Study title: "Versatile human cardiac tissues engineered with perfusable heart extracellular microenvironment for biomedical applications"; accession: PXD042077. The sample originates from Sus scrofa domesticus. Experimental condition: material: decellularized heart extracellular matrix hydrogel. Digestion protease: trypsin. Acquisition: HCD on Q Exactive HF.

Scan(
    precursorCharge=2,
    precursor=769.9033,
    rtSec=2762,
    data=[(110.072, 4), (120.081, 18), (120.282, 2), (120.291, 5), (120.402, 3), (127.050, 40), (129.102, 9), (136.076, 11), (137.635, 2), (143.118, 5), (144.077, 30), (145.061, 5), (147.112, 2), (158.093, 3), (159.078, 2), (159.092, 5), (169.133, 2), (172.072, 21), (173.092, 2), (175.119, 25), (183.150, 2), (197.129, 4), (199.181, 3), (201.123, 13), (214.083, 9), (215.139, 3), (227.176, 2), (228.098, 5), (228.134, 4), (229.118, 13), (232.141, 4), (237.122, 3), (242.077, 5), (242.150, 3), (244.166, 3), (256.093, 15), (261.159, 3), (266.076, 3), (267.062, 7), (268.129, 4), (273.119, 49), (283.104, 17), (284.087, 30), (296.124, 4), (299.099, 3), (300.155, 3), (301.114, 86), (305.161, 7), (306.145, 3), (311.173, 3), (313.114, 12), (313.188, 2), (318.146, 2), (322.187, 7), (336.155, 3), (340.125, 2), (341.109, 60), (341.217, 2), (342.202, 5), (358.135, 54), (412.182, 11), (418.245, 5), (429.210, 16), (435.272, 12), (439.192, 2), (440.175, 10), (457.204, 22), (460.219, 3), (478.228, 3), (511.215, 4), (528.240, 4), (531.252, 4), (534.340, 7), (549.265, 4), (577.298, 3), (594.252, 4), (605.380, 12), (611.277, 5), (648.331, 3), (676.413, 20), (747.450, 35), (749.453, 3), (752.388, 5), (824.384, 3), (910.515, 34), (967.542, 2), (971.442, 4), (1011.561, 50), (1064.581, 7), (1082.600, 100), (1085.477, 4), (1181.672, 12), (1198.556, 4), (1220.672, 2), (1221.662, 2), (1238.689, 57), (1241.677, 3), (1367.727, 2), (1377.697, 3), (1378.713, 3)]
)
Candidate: (+57.02)-NEGVATYAAAVLFR
Match probability: 35%
Other contenders: something unlisted, 65%
Peak assignments: 1082.600 (y10), 301.114 (b2), 341.109 (b3-NH3), 1238.689 (y12), 358.135 (b3), 1011.561 (y9), 273.119 (a2), 747.450 (y7), 910.515 (y8), 284.087 (b2-NH3), 144.077 (a1), 175.119 (y1), 457.204 (b4), 172.072 (b1), 676.413 (y6), 120.081 (imm(F)), 283.104 (b2-H2O), 429.210 (a4), 1181.672 (y11), 435.272 (y3), 605.380 (y5), 136.076 (imm(Y)), 440.175 (b4-NH3), 322.187 (y2), 305.161 (y2-NH3), 534.340 (y4), 1064.581 (y10-H2O), 611.277 (b6-H2O), 418.245 (y3-NH3), 528.240 (b5), 511.215 (b5-NH3), 228.134 (internal-GVA), 158.093 (y1-NH3), 242.150 (internal-AAV), 306.145 (internal-YAA), 261.159 (internal-LF), 336.155 (internal-ATY), 1367.727 (y13), 1221.662 (y12-NH3), 318.146 (internal-ATY-H2O), 340.125 (b3-H2O), 1220.672 (y12-H2O), 173.092 (internal-AT), 313.188 (internal-AAAV), 439.192 (b4-H2O)